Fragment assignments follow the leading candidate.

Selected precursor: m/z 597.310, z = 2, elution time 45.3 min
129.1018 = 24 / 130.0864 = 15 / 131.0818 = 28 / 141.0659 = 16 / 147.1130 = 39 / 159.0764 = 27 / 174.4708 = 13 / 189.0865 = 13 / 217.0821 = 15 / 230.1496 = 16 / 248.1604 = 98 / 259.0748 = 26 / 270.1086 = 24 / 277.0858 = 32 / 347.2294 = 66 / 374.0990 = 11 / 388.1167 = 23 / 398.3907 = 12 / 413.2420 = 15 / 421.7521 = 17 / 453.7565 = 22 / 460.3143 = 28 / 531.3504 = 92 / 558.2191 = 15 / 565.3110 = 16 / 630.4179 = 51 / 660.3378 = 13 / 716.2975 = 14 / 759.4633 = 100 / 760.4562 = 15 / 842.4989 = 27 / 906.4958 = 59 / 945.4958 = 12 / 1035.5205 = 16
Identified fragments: 147.11 (y1 +K), 248.16 (y2 +T), 347.23 (y3 +V), 460.31 (y4 +I), 531.35 (y5 +A), 630.42 (y6 +V), 759.46 (y7 +E), 906.50 (y8 +M(ox)), 453.76 (y8++), 159.08 (b2 +AS), 129.10 (y1-H2O), 130.09 (y1-NH3), 230.15 (y2-H2O), 842.50 (y8-CH4SO), 421.75 (y8-CH4SO++), 141.07 (b2-H2O), 270.11 (b3-H2O), 716.30 (b7-H2O), 131.08 (a2), 565.31 (prec-CH4SO++), 189.09 (int SE-CO), 217.08 (int SE), 259.07 (int EM(ox)-H2O), 277.09 (int EM(ox)), 413.24 (int EVAI)
Best hit: ASEM(ox)EVAIVTK (0.99)
PTMs: oxidation on M4 | Formula: C50H88N12O19S | Intensity explained: 87% | Bond coverage: 9 of 10 | Protein's organism: Hypsibius exemplaris | Order not fixed by the main ion series: A1-S2

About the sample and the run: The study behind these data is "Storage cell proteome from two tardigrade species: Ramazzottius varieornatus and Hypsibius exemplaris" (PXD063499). Species listed for the study: Ramazzottius varieornatus and Hypsibius exemplaris. Recorded for this sample: material: storage cells; treatment: starved 48 h. Peptides were generated by digestion with trypsin. Run on Orbitrap Exploris 480, fragmented with HCD.